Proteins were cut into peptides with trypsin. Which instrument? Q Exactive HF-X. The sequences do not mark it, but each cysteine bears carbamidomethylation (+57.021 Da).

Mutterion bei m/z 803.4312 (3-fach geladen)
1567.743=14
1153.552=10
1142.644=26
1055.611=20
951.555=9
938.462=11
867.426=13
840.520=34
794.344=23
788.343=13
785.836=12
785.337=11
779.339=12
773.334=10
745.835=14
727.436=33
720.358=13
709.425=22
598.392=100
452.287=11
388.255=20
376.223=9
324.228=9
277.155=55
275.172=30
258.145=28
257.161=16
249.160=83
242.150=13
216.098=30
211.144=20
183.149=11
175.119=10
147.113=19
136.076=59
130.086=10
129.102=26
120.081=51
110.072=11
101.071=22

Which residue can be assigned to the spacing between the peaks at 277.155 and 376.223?
The gap equals 99.068 and corresponds to valine (V), which has a residue mass of 99.068.

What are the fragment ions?
147.113 is y1 +K; 275.172 is y2 +Q; 388.255 is y3 +I; 598.392 is y5 +PL; 727.436 is y6 +E; 840.520 is y7 +I; 1055.611 is y9 +SQ; 1142.644 is y10 +S; 277.155 is b2 +YI; 376.223 is b3 +V; 720.358 is b7; 867.426 is b8 +F; 938.462 is b9 +A; 1153.552 is b11 +SQ; 129.102 is y1-H2O; 130.086 is y1-NH3; 257.161 is y2-H2O; 258.145 is y2-NH3; 709.425 is y6-H2O; 951.555 is y8-NH3; 249.160 is a2; 183.149 is int(PL-CO); 211.144 is int(PL); 216.098 is int(SQ); 242.150 is int(QL); 324.228 is int(PLI); 452.287 is int(PLIQ); 101.071 is imm(Q); 120.081 is imm(F); 136.076 is imm(Y)

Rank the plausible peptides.
YIVGATDFASQLSSQIEPLIQK
Confidence in the match: confident, 99%

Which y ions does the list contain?
y1, y2, y3, y5, y6, y7, y9 and y10.

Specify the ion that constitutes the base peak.
The ion at m/z 598.392 is y5, corresponding to the last 5 residues (PLIQK), charge 1+.

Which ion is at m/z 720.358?
For m/z 720.358, the assignment is b7: the first 7 residues (YIVGATD), charge 1+.